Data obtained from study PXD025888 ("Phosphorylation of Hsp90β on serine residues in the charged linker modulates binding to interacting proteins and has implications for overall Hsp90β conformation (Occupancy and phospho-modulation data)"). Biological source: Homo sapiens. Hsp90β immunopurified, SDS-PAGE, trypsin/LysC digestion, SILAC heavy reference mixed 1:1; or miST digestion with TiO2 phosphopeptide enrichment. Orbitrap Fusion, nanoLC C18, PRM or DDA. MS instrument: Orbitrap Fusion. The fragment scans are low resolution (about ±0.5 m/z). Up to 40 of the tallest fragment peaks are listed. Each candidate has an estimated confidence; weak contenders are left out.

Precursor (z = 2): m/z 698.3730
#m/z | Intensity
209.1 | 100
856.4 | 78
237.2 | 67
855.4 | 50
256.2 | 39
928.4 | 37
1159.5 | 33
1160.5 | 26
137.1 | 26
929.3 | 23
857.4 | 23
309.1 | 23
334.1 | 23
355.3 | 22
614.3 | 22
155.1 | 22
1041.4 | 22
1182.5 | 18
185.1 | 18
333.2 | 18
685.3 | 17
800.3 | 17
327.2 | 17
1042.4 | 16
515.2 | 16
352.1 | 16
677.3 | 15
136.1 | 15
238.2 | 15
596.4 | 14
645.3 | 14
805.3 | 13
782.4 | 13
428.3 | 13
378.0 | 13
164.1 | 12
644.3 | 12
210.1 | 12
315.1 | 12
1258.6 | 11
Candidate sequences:
  HVDYVADQIVTK(+8.01) | 99%
Mods: a heavy SILAC label on K12 | Molecular formula: C56[13C]6H98N14[15N]2O20 | Calculated mass: 1394.7285 Da | Mass error: +2.1 ppm | Share of listed intensity explained: 61% | Protein match: DNA topoisomerase 2-alpha (TOP2A, P11388) | Protein's organism: Homo sapiens | Residues whose order the peaks leave open: none
Peaks accounted for: 155.1 -> y1, 256.2 -> y2, 355.3 -> y3, 596.4 -> y5, 782.4 -> y7, 1159.5 -> y10, 1258.6 -> y11, 237.2 -> b2, 352.1 -> b3, 515.2 -> b4, 614.3 -> b5, 685.3 -> b6, 800.3 -> b7, 928.4 -> b8, 1041.4 -> b9, 137.1 -> y1-H2O, 334.1 -> b3-H2O, 209.1 -> a2, 136.1 -> immonium Y, 929.3 -> b8 M+1, 1042.4 -> b9 M+1, 1160.5 -> y10 M+1